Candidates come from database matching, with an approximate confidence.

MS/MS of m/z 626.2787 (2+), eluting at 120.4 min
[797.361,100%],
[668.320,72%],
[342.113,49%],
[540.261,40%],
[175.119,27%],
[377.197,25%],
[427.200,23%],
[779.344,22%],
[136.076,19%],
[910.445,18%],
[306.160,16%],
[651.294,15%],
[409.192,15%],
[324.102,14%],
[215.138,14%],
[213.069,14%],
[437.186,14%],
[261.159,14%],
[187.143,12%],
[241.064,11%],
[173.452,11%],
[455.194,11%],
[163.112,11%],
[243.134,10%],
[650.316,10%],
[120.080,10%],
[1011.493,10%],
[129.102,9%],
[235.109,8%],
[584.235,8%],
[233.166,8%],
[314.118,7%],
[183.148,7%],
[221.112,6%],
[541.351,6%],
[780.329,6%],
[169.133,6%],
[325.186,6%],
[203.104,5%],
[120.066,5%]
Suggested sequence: C(+39.99)PTLEQYAMR (75%)
Precursor neutral mass: 1250.543 Da
Annotation:
* 797.361 = y6
* 668.320 = y5
* 342.113 = b3
* 540.261 = y4
* 175.119 = y1
* 377.197 = y3
* 427.200 = a4
* 779.344 = y6-H2O
* 136.076 = immonium Y
* 910.445 = y7
* 306.160 = y2
* 651.294 = y5-NH3
* 324.102 = b3-H2O
* 215.138 = int TL
* 213.069 = a2
* 437.186 = b4-H2O
* 187.143 = int TL-CO
* 241.064 = b2
* 455.194 = b4
* 243.134 = int LE
* 1011.493 = y8
* 235.109 = int YA
* 584.235 = b5
* 314.118 = a3
* 780.329 = y6-NH3

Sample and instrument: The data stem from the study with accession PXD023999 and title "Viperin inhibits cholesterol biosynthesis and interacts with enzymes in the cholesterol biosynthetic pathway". The biological source of the sample is Homo sapiens. Sample details: strain: HEK293T; material: cells; genotype: 3x-FLAG-viperin overexpression; treatment: anti-FLAG pull-down; extract: anti-FLAG immunoprecipitation. Cleaved with trypsin. Mass spectrometer Orbitrap Fusion, fragmentation HCD.